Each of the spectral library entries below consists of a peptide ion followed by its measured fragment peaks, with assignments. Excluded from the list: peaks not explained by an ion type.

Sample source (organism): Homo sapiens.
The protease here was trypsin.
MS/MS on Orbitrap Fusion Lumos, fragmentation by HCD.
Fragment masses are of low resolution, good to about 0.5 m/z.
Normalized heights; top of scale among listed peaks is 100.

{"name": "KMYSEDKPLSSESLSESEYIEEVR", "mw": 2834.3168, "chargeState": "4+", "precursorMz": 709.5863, "peaks": [[175.05, 45, "y1"], [274.19, 76, "y2"], [403.16, 26, "y3"], [423.17, 19, "b3"], [515.27, 24, "y4-17"], [532.25, 100, "y4"], [532.61, 31, "b14^3"], [645.29, 99, "y5"], [646.26, 24, "y5 13C"], [785.27, 32, "y13^2"], [808.41, 95, "y6"], [809.31, 26, "y6 13C"], [937.34, 35, "y7"], [1041.95, 22, "y18^2"], [1240.48, 22, "y10"]]}
Estimated probability: 99%